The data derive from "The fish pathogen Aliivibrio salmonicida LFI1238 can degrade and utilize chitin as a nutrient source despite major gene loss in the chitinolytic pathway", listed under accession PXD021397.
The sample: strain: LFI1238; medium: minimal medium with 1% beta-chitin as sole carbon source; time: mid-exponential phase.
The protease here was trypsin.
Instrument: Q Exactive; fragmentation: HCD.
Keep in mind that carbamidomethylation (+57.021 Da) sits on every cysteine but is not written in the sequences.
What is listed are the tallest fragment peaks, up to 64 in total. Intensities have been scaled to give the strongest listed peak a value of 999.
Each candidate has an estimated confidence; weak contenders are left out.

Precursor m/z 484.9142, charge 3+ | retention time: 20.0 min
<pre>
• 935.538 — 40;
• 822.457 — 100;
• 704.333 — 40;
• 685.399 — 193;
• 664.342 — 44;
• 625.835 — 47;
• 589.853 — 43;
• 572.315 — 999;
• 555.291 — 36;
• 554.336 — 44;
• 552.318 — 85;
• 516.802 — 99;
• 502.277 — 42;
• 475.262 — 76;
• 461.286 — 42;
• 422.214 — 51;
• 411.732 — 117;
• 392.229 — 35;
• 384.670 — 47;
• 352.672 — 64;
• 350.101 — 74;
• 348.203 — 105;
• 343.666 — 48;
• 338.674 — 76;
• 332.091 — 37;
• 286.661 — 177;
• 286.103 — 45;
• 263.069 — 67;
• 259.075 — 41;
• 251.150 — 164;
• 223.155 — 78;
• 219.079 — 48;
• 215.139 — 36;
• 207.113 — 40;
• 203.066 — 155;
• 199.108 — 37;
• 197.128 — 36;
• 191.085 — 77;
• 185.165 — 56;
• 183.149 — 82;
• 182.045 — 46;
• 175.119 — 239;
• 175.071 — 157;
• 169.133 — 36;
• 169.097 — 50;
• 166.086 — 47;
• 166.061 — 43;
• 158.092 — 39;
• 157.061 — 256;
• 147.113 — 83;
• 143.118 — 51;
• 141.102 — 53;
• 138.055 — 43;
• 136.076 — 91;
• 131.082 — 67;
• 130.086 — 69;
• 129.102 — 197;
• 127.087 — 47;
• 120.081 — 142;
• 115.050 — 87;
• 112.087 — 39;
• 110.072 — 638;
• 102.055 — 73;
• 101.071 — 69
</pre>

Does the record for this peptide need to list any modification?
Yes. On the peptide: oxidation on M3.

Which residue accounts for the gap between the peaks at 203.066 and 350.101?
Observed difference: 147.035. Matching residue: methionine (M) with oxidation. Residue mass: 147.035.

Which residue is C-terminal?
Arginine, written R.

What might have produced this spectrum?
  SDM(+15.99)APLHLPTQAR: 99%

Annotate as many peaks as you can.
101.071 imm(Q), 110.072 imm(H), 112.087 imm(R-NH3), 141.102 internal AP-CO, 158.092 y1-NH3, 169.097 internal AP, 175.071 a2, 175.119 y1, 191.085 internal M(+15.99)A-CO, 199.108 internal PT, 203.066 b2, 219.079 internal M(+15.99)A, 223.155 internal LH-CO, 251.150 internal LH, 263.069 internal DM(+15.99), 286.103 b3-CH4SO, 286.661 y5++, 332.091 b3-H2O, 348.203 internal PLH, 350.101 b3, 384.670 b7++, 411.732 y7++, 461.286 internal PLHL, 475.262 y4, 516.802 y9++, 552.318 y10++, 555.291 y5-NH3, 572.315 y5, 625.835 y11++, 685.399 y6, 704.333 b7-CH4SO, 822.457 y7, 935.538 y8

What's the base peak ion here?
That peak, m/z 572.315, is y5: the last 5 residues (PTQAR), charge 1+.

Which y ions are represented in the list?
y1, y4, y5, y6, y7, y8, y9, y10 and y11.

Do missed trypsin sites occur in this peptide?
Count: 0.